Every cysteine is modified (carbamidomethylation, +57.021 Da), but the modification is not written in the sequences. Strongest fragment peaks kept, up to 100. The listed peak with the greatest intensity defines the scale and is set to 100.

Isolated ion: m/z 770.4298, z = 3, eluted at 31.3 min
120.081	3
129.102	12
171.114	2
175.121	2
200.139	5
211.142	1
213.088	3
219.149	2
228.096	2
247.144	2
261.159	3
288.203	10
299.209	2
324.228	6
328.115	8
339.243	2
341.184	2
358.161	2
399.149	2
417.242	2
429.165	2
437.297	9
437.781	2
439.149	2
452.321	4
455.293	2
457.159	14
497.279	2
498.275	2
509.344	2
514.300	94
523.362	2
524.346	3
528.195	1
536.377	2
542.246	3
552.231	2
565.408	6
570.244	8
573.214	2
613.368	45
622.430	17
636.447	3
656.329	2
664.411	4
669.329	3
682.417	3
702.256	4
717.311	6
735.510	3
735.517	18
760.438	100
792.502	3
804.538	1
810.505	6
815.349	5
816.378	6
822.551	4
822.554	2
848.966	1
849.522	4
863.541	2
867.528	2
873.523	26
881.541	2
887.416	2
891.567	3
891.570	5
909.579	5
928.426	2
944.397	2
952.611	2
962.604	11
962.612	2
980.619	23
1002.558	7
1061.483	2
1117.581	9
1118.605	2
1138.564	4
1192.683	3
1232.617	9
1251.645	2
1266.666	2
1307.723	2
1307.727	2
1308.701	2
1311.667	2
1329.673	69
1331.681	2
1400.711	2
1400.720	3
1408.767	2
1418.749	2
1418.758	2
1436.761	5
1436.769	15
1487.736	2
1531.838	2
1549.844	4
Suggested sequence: VAKPLLISSAPDDELFVPELR
Match confidence: 0.99
Could also be: none
Elemental formula: C106H173N25O32 | Calculated monoisotopic mass: 2308.2678 Da | Precursor error: -0.1 ppm | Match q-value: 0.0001 | Residues whose order the peaks leave open: V1-A2, P4-L5
Assigned peaks:
mz,ion
120.081,F immonium
171.114,b2+
175.121,y1+
200.139,internal AK
213.088,internal PD
219.149,internal FV-CO
247.144,internal FV
261.159,internal LF
288.203,y2+
299.209,b3+
324.228,internal PLL
328.115,internal PDD
358.161,internal DEL
399.149,internal APDD
417.242,y3+
452.321,internal KPLL
455.293,b9++
457.159,internal PDDE
497.279,y4-NH3+
509.344,b5+
514.300,y4+
524.346,internal PLLIS
570.244,internal PDDEL
613.368,y5+
622.430,b6+
656.329,y11-H2O++
717.311,internal PDDELF
735.510,b7+
760.438,y6+
804.538,b8-H2O+
822.551,b8+
848.966,b16++
873.523,y7+
891.567,b9-H2O+
909.579,b9+
962.604,b10-H2O+
980.619,b10+
1002.558,y8+
1117.581,y9+
1192.683,b12+
1232.617,y10+
1307.723,b13+
1311.667,y11-H2O+
1329.673,y11+
1400.711,y12+
1408.767,a14+
1418.749,b14-H2O+
1436.761,b14+
1487.736,y13+
1531.838,b15-H2O+
1549.844,b15+

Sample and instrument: Protein digestion was performed with trypsin. Note that the instrument was TripleTOF 6600+.